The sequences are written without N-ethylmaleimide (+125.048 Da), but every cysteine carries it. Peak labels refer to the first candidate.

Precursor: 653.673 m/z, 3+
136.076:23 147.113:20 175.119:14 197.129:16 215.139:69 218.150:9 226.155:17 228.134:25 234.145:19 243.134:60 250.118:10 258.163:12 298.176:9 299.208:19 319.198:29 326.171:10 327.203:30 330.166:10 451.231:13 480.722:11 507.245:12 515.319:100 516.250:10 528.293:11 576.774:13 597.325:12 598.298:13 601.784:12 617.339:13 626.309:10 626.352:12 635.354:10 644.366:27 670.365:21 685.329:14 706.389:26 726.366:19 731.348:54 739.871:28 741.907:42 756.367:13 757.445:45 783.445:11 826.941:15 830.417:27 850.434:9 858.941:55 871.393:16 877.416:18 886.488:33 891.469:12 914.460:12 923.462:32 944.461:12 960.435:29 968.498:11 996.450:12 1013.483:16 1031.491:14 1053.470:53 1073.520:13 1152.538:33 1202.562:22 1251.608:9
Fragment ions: 147.113 -> y1 +K | 218.150 -> y2 +A | 319.198 -> y3 +T | 515.319 -> y5 +PV | 258.163 -> y5²⁺ | 644.366 -> y6 +E | 757.445 -> y7 +L | 886.488 -> y8 +E | 741.907 -> y13²⁺ | 858.941 -> y15²⁺ +SM[Oxidation] | 923.462 -> y16²⁺ +E | 243.134 -> b2 +IE | 330.166 -> b3 +S | 960.435 -> b8 | 480.722 -> b8²⁺ | 1073.520 -> b9 +L | 1202.562 -> b10 +E | 601.784 -> b10²⁺ | 626.352 -> y6-H2O | 826.941 -> y15-CH4SO²⁺ | 850.434 -> y15-NH3²⁺ | 891.469 -> y16-CH4SO²⁺ | 914.460 -> y16-H2O²⁺ | 685.329 -> b6-NH3 | 215.139 -> a2 | 197.129 -> int(PV) | 226.155 -> int(PK) | 298.176 -> int(PVT) | 326.171 -> int(EPV) | 597.325 -> int(PKEEL) | 726.366 -> int(PKEELE)
Peptide call: IESM[Oxidation]PKEELELEPVTAK
Estimated confidence: high
Formula: C85H143N19O31S; Calculated mass: 1957.9918 Da; Intensity explained: 56%; Protein match: Homeotic protein female sterile (fs(1)h, P13709); Residues: 137-153; Species: Drosophila melanogaster; Observed mass: 1957.997 Da

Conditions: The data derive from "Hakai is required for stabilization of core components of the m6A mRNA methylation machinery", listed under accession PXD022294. Sample from Drosophila melanogaster. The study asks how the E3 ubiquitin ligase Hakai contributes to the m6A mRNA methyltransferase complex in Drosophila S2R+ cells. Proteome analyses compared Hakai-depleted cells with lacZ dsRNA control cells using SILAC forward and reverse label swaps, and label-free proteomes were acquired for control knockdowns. Sample conditions: strain: S2R+; material: cells; genotype: control knockdown (lacZ dsRNA). The digesting enzyme was trypsin. The instrument was Q Exactive Plus, and the fragmentation method was HCD.